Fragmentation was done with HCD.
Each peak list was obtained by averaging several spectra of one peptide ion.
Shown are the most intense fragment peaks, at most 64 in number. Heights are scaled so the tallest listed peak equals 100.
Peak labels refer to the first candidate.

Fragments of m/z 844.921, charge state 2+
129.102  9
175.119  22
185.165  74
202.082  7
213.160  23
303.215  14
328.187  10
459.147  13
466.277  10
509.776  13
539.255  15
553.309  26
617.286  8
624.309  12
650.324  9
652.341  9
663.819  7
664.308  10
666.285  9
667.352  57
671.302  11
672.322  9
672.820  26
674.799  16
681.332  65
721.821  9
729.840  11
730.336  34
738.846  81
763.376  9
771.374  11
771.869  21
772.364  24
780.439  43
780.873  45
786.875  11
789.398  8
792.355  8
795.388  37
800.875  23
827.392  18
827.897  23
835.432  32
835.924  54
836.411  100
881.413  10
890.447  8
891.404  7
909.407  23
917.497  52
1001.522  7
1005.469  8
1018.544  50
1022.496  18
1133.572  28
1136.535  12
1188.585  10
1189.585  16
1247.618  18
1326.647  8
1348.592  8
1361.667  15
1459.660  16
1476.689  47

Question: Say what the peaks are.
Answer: 836.41 = p-NH3++; 738.85 = y12++; 185.17 = a2+; 681.33 = y11++; 667.35 = y5+; 835.92 = p-H2O++; 917.50 = y7+; 1018.54 = y8+; 1476.69 = y12+; 780.44 = y6+; 795.39 = y13++; 730.34 = y12-NH3++; 1133.57 = y9+; 553.31 = y4+; 672.82 = y11-NH3++; 772.36 = b13++ isotope; 213.16 = b2+; 909.41 = b8+; 771.87 = b13++; 1022.50 = b9+; 1247.62 = y10+; 1459.66 = y12-NH3+; 1361.67 = y11+; 303.22 = y2+; 459.15 = DNND internal; 509.78 = y8++; 1136.54 = b10+; 624.31 = y10++; 671.30 = b6+; 786.88 = y13-NH3++; 729.84 = y12-H2O++; 466.28 = y3+; 328.19 = b3+; 881.41 = a8+; 672.32 = y11-H2O++; 650.32 = y5-NH3+; 129.10 = y1-H2O+; 1005.47 = b9-NH3+; 202.08 = NS internal; 1001.52 = y8-NH3+; 891.40 = b8-H2O+

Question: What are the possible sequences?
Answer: VIDNNDTHLNSYRK
Est. probability: 99%

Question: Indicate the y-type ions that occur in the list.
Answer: y2, y3, y4, y5, y6, y7, y8, y9, y10, y11, y12 and y13.

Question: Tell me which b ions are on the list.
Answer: b2, b3, b6, b8, b9, b10 and b13.

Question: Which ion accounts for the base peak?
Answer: m/z 836.411: p-NH3++, the whole peptide after loss of ammonia.

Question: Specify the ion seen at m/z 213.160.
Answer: m/z: 213.160 | Ion: b2+ | Description: the first 2 residues (VI), charge 1+